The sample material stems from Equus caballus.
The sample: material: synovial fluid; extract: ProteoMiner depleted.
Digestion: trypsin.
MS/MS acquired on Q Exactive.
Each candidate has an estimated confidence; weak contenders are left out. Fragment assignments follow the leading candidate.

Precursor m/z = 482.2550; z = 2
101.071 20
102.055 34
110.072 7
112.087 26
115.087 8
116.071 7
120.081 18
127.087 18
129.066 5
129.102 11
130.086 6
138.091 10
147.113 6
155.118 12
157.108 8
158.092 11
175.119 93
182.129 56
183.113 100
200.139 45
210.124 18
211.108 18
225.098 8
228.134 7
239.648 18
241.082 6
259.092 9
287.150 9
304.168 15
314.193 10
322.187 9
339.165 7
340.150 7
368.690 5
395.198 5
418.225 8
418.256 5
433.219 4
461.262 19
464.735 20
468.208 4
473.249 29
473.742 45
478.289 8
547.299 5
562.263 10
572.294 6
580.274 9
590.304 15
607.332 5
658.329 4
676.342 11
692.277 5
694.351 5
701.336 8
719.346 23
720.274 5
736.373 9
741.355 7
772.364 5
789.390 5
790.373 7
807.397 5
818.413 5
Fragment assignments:
101.071: a1
102.055: imm(E)
112.087: imm(R-NH3)
120.081: imm(F)
157.108: y1-H2O
158.092: y1-NH3
175.119: y1
200.139: a2
210.124: b2-H2O
211.108: b2-NH3
228.134: b2
241.082: EE-H2O internal
259.092: EE internal
304.168: y4(2+)
314.193: y2-NH3
339.165: b3-H2O
340.150: b3-NH3
368.690: y5(2+)
395.198: b6(2+)
418.225: y6(2+)
433.219: EFR internal
461.262: y3-NH3
468.208: b4-H2O
473.249: precursor-H2O(2+)
473.742: precursor-NH3(2+)
478.289: y3
562.263: EEFR internal
590.304: y4-NH3
607.332: y4
719.346: y5-NH3
736.373: y5
772.364: b6-NH3
789.390: b6
818.413: y6-NH3
Candidate peptides:
- QVEEFRR (0.80)
Observed mass: 962.495 Da